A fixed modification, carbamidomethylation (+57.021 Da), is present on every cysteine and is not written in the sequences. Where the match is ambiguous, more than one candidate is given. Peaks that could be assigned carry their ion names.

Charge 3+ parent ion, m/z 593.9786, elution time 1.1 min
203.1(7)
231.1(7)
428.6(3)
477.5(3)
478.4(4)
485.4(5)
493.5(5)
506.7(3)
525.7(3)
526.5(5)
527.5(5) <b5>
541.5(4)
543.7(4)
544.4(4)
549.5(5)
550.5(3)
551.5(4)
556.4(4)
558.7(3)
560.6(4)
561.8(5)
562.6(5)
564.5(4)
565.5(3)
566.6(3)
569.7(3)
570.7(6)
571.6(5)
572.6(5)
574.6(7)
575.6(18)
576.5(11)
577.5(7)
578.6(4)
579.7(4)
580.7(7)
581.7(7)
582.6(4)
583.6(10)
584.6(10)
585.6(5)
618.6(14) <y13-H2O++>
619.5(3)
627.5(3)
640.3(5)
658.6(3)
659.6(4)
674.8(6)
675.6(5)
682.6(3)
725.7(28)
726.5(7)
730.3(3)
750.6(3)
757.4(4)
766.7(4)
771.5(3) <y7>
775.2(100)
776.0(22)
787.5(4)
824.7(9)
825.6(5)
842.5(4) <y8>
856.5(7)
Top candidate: TQVVVLGAGP[+15.9949]AGYSAAFR
How sure: about even
Alternatives: nothing close
Neutral mass: 1778.914 Da

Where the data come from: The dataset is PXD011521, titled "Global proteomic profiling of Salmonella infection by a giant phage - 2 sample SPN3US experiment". Proteolysis was carried out with trypsin. Tandem mass spectra were obtained on LTQ Orbitrap Velos. Fragments were measured at unit resolution, so match them within 0.5 m/z.